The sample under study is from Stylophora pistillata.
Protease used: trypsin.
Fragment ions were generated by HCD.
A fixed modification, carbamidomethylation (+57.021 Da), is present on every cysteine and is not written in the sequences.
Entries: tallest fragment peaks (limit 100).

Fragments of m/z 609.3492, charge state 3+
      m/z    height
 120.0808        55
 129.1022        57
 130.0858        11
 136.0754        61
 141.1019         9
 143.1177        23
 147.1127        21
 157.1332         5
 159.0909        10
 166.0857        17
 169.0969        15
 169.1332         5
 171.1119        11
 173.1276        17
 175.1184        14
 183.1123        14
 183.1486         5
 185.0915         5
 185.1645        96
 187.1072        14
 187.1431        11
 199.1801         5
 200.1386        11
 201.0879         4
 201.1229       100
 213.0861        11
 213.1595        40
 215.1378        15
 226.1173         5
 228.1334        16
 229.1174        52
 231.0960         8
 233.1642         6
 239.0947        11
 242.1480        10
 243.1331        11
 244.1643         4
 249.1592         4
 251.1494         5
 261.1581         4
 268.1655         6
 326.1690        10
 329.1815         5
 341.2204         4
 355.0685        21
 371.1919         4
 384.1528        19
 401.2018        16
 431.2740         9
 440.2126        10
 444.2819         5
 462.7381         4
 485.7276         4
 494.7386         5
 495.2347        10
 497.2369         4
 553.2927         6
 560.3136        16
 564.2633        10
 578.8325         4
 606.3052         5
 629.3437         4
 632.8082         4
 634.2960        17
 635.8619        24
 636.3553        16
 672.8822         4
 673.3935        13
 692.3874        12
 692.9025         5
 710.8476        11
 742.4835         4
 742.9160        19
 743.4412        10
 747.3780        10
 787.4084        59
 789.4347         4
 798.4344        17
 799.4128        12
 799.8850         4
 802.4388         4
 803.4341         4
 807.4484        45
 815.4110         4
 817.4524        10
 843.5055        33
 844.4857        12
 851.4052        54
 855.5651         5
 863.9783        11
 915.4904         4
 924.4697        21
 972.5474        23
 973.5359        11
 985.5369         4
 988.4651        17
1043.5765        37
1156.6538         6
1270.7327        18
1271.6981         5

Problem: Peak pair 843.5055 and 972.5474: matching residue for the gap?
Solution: The distance between the peaks is 129.0419, which fits the residue mass of glutamate (E), 129.0426.

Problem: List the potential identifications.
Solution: VLETINLAEGLIEQRK
Estimated confidence: secure

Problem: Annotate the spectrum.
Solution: 129.1022 is y1-H2O, 130.0858 is y1-NH3, 147.1127 is y1, 185.1645 is a2, 213.1595 is b2, 329.1815 is int. TIN, 341.2204 is int. INL, 371.1919 is int. IEQ, 431.2740 is y3, 560.3136 is y4, 578.8325 is y10^2, 635.8619 is y11^2, 673.3935 is y5, 742.9160 is y13^2, 798.4344 is y14-H2O^2, 807.4484 is y14^2, 843.5055 is y7, 863.9783 is y15^2, 972.5474 is y8, 1043.5765 is y9, 1156.6538 is y10, 1270.7327 is y11

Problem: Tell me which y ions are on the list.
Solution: y1, y3, y4, y5, y7, y8, y9, y10, y11, y13, y14 and y15.

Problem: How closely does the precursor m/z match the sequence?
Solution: The m/z calculates to 609.3509, so the error is -2.8 ppm.